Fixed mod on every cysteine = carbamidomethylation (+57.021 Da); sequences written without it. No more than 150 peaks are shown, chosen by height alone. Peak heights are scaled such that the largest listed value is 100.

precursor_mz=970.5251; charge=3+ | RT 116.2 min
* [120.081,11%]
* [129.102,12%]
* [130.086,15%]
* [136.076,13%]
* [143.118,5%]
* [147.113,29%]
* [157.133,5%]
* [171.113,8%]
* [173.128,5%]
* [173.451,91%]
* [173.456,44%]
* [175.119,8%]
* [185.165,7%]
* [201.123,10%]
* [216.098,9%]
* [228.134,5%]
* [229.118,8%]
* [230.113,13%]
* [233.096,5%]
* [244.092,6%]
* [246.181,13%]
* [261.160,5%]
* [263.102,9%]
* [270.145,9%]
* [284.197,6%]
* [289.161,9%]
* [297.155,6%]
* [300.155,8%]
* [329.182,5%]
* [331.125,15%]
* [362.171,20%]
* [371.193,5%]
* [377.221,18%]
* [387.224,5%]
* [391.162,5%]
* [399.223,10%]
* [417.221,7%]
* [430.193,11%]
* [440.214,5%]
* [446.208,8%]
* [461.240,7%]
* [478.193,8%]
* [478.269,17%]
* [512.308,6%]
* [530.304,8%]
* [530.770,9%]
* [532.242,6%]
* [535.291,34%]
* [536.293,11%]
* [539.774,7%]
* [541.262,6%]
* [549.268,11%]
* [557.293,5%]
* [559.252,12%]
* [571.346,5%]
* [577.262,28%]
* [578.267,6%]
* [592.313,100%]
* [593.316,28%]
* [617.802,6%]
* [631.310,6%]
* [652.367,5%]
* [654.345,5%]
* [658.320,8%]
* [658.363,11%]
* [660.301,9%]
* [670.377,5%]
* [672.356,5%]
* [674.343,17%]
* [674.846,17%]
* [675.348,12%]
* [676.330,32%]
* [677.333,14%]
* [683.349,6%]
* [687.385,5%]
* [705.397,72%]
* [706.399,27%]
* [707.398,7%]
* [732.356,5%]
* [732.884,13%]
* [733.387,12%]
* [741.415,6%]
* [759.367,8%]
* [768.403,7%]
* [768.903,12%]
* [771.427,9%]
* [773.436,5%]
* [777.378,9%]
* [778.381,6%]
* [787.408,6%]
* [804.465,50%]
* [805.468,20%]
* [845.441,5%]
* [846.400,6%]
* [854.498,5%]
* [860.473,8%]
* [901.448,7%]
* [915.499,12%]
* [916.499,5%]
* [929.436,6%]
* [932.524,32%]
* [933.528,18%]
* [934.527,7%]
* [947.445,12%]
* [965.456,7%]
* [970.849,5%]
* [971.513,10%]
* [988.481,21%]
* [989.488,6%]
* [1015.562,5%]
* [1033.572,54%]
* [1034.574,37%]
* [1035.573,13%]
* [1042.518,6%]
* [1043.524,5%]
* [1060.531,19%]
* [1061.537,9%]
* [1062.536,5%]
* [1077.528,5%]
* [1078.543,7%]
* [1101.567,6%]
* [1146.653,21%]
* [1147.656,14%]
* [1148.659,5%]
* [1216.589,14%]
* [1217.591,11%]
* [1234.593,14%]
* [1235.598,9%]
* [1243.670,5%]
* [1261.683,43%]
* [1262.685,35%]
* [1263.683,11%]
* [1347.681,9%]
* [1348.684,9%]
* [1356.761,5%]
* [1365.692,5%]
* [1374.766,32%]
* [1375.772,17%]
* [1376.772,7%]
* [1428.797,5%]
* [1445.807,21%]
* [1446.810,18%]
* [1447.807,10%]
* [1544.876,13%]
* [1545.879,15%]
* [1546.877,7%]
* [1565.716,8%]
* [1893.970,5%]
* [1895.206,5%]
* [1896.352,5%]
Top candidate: VSQDFVTSTLSSIVALDLTQVIGGTMVK, probability 99%
Modifications: none | Chemical formula: C128H217N31O43S | Backbone bonds with an ion: 21 of 27 | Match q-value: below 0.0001 | Organism: Sulfurospirillum multivorans | Measured neutral mass: 2908.553 Da | Order not shown by the fragments: V1-D4, S8-T9, S11-I13
Peak assignments: y6 at 592.31, y7 at 705.40, y10 at 1033.57, y8 at 804.47, y12 at 1261.68, y10 M+1 at 1034.57, y12 M+1 at 1262.69, y5 at 535.29, b6 at 676.33, y13 at 1374.77, y9 at 932.52, y1 at 147.11, b5 at 577.26, y6 M+1 at 593.32, y7 M+1 at 706.40, y11 at 1146.65, y14 at 1445.81, DFV internal at 362.17, y8 M+1 at 805.47, b10-H2O at 1060.53, y9 M+1 at 933.53, y14 M+1 at 1446.81, y3 at 377.22, y13 M+1 at 1375.77, y4 at 478.27, y1-NH3 at 130.09, y15 M+1 at 1545.88, SQD internal at 331.13, b6 M+1 at 677.33, y11 M+1 at 1147.66, b12-H2O at 1234.59, y2 at 246.18, y10 M+2 at 1035.57, TQ internal at 230.11, y15 at 1544.88, b9-H2O at 947.45, b5-H2O at 559.25, y9-NH3 at 915.50, y1-H2O at 129.10, y12 M+2 at 1263.68, y5 M+1 at 536.29, a5 at 549.27, b4 at 430.19, imm(F) at 120.08, y14 M+2 at 1447.81, VT internal at 201.12, VALD internal at 399.22, b13-H2O at 1347.68, SQ internal at 216.10, b12-H2O M+1 at 1235.60, b7 at 777.38, b10-H2O M+1 at 1061.54, b13-H2O M+1 at 1348.68, DF internal at 263.10, SQDF internal at 478.19, ALD internal at 300.16, b6-H2O at 658.32, LD internal at 229.12, VA internal at 171.11, b7-H2O at 759.37, y15 M+2 at 1546.88, y4-NH3 at 461.24, b9 at 965.46, b10 at 1078.54, y7 M+2 at 707.40, y13 M+2 at 1376.77, y9 M+2 at 934.53, QD internal at 244.09, b3-H2O at 297.16, b8-H2O at 846.40, b7 M+1 at 778.38, b5 M+1 at 578.27, IVA internal at 284.20, VT-CO internal at 173.13, y11 M+2 at 1148.66, y12-H2O at 1243.67, b13 at 1365.69, b10-H2O M+2 at 1062.54, QV internal at 228.13, TM internal at 233.10, y7-H2O at 687.39, SSIV internal at 387.22, y13-H2O at 1356.76, TQV internal at 329.18, QDF internal at 391.16, y9-NH3 M+1 at 916.50, y10-H2O at 1015.56, VA-CO internal at 143.12

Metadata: The study's record names Sulfurospirillum multivorans and Sulfurospirillum cavolei NBRC 109482. Sample conditions: material: cells; extract: crude extract, short SDS gel cleanup. The enzyme used for digestion was trypsin. Fragmentation: HCD; instrument: Orbitrap Fusion.